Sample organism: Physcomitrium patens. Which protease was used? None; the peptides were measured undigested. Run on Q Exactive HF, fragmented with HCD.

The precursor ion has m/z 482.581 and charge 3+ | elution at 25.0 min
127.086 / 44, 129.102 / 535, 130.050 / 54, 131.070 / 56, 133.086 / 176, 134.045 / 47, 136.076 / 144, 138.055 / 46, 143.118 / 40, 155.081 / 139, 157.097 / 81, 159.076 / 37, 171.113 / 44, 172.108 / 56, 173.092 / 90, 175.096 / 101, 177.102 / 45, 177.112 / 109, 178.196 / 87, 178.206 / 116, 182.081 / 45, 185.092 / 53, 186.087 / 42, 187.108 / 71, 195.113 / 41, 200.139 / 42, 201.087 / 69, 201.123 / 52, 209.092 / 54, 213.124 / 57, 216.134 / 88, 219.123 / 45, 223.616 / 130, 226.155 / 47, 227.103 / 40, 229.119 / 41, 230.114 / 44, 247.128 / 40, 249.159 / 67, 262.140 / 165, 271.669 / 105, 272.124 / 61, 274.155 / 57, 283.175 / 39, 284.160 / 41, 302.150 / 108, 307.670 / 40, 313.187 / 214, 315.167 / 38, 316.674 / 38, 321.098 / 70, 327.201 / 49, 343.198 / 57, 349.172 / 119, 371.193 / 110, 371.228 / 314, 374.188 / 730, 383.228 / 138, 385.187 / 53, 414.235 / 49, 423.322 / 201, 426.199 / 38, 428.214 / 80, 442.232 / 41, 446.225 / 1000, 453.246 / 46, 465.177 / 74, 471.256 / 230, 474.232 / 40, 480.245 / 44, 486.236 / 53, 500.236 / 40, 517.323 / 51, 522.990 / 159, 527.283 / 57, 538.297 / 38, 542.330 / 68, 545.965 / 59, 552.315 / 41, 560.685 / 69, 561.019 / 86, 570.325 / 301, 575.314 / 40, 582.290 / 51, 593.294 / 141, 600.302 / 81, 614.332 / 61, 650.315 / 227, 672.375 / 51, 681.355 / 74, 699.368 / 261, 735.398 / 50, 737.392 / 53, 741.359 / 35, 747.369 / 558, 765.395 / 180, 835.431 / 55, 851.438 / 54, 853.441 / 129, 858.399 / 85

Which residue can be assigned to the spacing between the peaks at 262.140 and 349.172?
It works out to 87.032, which fits serine (S) (residue mass 87.032).

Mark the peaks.
y1 +D = 134.045 | y2 +K = 262.140 | y3 +S = 349.172 | y4 +P = 446.225 | y4^2 = 223.616 | y5 +F = 593.294 | y6 +G = 650.315 | y7 +P = 747.369 | y7^2 = 374.188 | b2 +AK = 200.139 | b3 +D = 315.167 | b4 +V = 414.235 | b5 +G = 471.256 | b6 +V = 570.325 | b7 +E = 699.368 | b9 +PG = 853.441 | y4-H2O = 428.214 | y8-H2O = 858.399 | b5-H2O = 453.246 | b6-H2O = 552.315 | b7-H2O = 681.355 | b9-H2O = 835.431 | a6 = 542.330 | int. PG-CO = 127.086 | int. VG-CO = 129.102 | int. PG = 155.081 | int. VG = 157.097 | int. PS = 185.092 | int. VE-CO = 201.123 | int. EP-H2O = 209.092 | int. SK = 216.134 | int. EP = 227.103 | int. VE = 229.119 | int. DVG = 272.124 | int. PGF = 302.150 | int. PSK = 313.187 | int. KDV = 343.198 | int. DVGV = 371.193 | int. PGFPS = 486.236 | int. PGFPSK = 614.332

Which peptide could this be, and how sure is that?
{"AKDVGVEPGFPSKD": "almost certain"}

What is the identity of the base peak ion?
At m/z 446.225 the ion is y4, which denotes the last 4 residues (PSKD), charge 1+.

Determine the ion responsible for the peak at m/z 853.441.
m/z 853.441 = b9; the first 9 residues (AKDVGVEPG), charge 1+.